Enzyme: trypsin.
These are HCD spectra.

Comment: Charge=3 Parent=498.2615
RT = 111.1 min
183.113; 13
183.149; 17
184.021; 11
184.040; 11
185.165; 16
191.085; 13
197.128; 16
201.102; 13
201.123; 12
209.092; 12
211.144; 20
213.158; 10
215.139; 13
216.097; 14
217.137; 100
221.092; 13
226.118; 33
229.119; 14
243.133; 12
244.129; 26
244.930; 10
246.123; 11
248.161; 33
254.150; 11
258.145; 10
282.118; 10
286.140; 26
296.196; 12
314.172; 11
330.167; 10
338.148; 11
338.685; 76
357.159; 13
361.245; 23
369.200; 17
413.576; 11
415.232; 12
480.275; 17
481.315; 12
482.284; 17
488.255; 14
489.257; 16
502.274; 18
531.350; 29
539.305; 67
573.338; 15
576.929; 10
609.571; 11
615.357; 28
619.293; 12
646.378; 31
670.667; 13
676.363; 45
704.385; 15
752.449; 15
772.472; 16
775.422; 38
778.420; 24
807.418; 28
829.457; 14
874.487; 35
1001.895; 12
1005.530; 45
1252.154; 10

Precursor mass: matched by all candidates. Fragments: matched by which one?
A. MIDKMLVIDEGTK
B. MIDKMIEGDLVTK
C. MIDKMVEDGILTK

C, that is, MIDKMVEDGILTK. Matched b and y fragment ions: 5 for A, 5 for B and 9 for C.

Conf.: secure, 99%
Peak annotations: [(217.137, "a2"), (248.161, "y2"), (286.140, "internal DGI"), (361.245, "y3"), (488.255, "b4"), (531.350, "y5"), (619.293, "b5"), (646.378, "y6"), (775.422, "y7"), (874.487, "y8"), (1005.530, "y9")]